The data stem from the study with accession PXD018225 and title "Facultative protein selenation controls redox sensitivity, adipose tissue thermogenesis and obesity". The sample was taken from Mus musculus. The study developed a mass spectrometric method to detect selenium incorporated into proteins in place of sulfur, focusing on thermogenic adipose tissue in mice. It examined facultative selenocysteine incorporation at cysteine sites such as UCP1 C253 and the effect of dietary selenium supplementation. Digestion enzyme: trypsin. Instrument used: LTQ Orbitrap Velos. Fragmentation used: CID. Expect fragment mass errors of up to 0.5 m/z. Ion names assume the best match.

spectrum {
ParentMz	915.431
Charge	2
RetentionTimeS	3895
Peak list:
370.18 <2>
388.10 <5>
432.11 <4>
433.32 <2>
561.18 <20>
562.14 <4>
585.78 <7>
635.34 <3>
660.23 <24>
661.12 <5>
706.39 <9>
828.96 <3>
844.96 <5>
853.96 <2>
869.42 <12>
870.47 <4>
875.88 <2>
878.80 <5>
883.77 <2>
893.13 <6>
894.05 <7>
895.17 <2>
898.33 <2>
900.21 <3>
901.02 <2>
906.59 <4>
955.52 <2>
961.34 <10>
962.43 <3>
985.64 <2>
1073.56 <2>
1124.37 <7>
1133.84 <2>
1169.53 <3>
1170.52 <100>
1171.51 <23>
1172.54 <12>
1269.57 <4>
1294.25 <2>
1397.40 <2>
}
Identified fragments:
706.39,y5
869.42,y6 +Y
1073.56,y8 +GF
1170.52,y9 +P
585.78,y9^2+
1269.57,y10 +V
635.34,y10^2+
828.96,y13^2+ +EEE
432.11,b3 +[+42.0106]-MEE
561.18,b4 +E
660.23,b5 +V
961.34,b8 +PGF
1124.37,b9 +Y
1397.40,b12 +GES
906.59,prec-18^2+
562.14,b4 isotope
661.12,b5 isotope
870.47,y6 isotope
962.43,b8 isotope
1171.51,y9 isotope
Matches:
- [+42.0106]-MEEEVPGFYGESGK[+229.1629] (confidence 99%)
Mods: acetylation on the N-terminus and a TMT 6/10/11-plex tag on K14; Calculated mass: 1828.8392 Da; Bond coverage: 8 of 13; Protein match: RCC1 and BTB domain-containing protein 2 (Rcbtb2, Q99LJ7); Protein positions: 1-14; Measured neutral mass: 1828.847 Da